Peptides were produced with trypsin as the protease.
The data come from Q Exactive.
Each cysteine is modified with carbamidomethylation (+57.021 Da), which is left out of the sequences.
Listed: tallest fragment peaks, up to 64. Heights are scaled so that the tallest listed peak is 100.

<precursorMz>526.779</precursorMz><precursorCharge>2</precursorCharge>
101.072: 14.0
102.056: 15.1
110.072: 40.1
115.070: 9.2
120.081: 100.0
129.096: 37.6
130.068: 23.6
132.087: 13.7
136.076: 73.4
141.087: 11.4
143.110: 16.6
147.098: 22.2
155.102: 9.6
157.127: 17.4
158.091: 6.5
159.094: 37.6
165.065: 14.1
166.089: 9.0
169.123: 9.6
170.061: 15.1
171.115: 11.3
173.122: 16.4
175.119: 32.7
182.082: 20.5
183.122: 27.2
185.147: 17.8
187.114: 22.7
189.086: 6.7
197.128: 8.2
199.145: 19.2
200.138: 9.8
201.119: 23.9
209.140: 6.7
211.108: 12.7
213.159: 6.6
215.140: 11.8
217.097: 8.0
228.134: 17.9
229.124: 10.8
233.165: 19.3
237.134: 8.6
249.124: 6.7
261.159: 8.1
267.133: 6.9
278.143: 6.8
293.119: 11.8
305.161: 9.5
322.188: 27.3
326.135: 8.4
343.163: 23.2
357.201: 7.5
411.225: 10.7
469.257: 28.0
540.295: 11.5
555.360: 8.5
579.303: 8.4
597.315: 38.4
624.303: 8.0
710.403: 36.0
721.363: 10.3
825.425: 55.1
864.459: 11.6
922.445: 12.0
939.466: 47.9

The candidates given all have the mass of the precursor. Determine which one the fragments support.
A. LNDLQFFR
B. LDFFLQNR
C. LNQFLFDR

The answer is A.

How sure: confident, 99%
Explained peaks:
- 101.072: imm(Q)
- 120.081: imm(F)
- 158.091: y1-NH3
- 175.119: y1
- 200.138: a2
- 211.108: b2-NH3
- 228.134: b2
- 305.161: y2-NH3
- 322.188: y2
- 326.135: b3-NH3
- 343.163: b3
- 469.257: y3
- 579.303: y4-H2O
- 597.315: y4
- 710.403: y5
- 825.425: y6
- 922.445: y7-NH3
- 939.466: y7